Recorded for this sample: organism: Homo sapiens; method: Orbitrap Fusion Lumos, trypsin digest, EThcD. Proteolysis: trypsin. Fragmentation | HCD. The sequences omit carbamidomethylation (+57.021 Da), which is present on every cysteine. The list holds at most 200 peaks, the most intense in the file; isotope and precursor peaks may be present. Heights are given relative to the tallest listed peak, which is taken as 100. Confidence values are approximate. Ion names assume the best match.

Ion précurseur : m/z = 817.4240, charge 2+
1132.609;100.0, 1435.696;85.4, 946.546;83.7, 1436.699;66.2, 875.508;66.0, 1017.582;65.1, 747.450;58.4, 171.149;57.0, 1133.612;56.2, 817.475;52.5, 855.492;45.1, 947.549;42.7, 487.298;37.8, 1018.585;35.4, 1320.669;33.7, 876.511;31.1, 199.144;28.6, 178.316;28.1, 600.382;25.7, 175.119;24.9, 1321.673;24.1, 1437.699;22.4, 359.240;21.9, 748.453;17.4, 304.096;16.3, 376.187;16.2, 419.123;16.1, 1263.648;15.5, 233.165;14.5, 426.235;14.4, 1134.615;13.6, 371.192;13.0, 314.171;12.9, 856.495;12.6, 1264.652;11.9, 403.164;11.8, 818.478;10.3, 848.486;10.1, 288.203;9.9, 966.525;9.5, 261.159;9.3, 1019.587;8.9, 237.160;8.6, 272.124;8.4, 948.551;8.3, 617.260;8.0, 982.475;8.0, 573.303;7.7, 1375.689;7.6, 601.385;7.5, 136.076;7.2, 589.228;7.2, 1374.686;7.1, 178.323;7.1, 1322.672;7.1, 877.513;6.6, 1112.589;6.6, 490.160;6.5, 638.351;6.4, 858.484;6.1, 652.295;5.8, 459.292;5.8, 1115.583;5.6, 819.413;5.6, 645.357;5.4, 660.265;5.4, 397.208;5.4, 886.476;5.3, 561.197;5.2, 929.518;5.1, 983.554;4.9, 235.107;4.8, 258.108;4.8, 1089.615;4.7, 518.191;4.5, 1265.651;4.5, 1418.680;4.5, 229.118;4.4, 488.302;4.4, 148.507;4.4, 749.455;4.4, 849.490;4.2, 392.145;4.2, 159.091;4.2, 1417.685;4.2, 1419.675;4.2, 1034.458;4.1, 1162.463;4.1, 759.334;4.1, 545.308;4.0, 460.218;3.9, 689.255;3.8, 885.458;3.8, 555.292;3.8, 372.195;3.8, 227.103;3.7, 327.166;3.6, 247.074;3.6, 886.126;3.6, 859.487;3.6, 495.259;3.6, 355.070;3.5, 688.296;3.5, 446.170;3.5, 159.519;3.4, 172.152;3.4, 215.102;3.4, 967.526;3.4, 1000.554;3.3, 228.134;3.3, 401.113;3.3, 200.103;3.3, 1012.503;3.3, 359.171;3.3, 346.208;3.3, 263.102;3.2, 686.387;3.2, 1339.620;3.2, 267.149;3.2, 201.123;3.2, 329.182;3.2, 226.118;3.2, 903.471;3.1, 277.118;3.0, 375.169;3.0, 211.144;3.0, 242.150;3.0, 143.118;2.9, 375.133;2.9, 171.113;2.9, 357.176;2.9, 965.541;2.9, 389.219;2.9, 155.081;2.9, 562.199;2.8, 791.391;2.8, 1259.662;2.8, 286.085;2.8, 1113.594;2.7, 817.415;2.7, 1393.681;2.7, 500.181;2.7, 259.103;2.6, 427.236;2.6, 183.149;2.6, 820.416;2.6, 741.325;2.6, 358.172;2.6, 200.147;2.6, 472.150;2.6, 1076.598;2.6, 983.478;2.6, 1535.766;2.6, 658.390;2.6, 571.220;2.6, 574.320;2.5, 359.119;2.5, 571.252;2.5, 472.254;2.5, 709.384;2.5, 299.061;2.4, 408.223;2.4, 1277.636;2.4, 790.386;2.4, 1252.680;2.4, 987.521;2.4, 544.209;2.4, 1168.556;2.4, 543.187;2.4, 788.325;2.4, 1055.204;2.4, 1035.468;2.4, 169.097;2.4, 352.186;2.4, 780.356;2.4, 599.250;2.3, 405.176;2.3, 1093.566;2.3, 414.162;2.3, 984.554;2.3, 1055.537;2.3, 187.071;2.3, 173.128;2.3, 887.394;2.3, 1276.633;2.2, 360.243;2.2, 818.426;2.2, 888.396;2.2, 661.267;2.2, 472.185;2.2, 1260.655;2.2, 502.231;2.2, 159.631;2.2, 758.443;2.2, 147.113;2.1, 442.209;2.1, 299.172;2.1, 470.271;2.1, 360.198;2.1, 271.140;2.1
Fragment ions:
| m/z | ion |
|---|---|
| 175.119 | y1 |
| 288.203 | y2 |
| 359.240 | y3 |
| 487.298 | y4 |
| 600.382 | y5 |
| 747.450 | y6 |
| 875.508 | y7 |
| 946.546 | y8 |
| 1017.582 | y9 |
| 1132.609 | y10 |
| 1263.648 | y11 |
| 1320.669 | y12 |
| 1435.696 | y13 |
| 199.144 | b2 |
| 314.171 | b3 |
| 371.192 | b4 |
| 502.231 | b5 |
| 617.260 | b6 |
| 688.296 | b7 |
| 759.334 | b8 |
| 887.394 | b9 |
| 1034.458 | b10 |
| 470.271 | y4-NH3 |
| 858.484 | y7-NH3 |
| 929.518 | y8-NH3 |
| 1000.554 | y9-NH3 |
| 1115.583 | y10-NH3 |
| 1417.685 | y13-H2O |
| 1418.680 | y13-NH3 |
| 599.250 | b6-H2O |
| 741.325 | b8-H2O |
| 171.149 | a2 |
| 187.071 | int. DA |
| 200.103 | int. AQ |
| 215.102 | int. VD |
| 233.165 | int. FI-CO |
| 242.150 | int. IQ |
| 247.074 | int. MD |
| 258.108 | int. DAA |
| 261.159 | int. FI |
| 271.140 | int. AAQ |
| 272.124 | int. VDG |
| 304.096 | int. DGM |
| 375.133 | int. GMDA |
| 389.219 | int. QFI |
| 403.164 | int. VDGM |
| 419.123 | int. DGMD |
| 172.152 | a2 iso1 |
| 200.147 | b2 iso1 |
| 360.243 | y3 iso1 |
| 372.195 | b4 iso1 |
| 488.302 | y4 iso1 |
| 601.385 | y5 iso1 |
| 748.453 | y6 iso1 |
| 749.455 | y6 iso2 |
| 859.487 | y7-NH3 iso1 |
| 876.511 | y7 iso1 |
| 877.513 | y7 iso2 |
| 888.396 | b9 iso1 |
| 947.549 | y8 iso1 |
| 948.551 | y8 iso2 |
| 1018.585 | y9 iso1 |
| 1019.587 | y9 iso2 |
| 1035.468 | b10 iso1 |
| 1133.612 | y10 iso1 |
| 1134.615 | y10 iso2 |
| 1264.652 | y11 iso1 |
| 1265.651 | y11 iso2 |
| 1321.673 | y12 iso1 |
| 1322.672 | y12 iso2 |
| 1419.675 | y13-NH3 iso1 |
| 1436.699 | y13 iso1 |
| 1437.699 | y13 iso2 |
Peptide matches:
#1 VVDGMDAAQFIQAIR (prob. 75%)
#2 VVDGMDAAQFIQALR (prob. 25%)
Precursor neutral mass: 1632.833 Da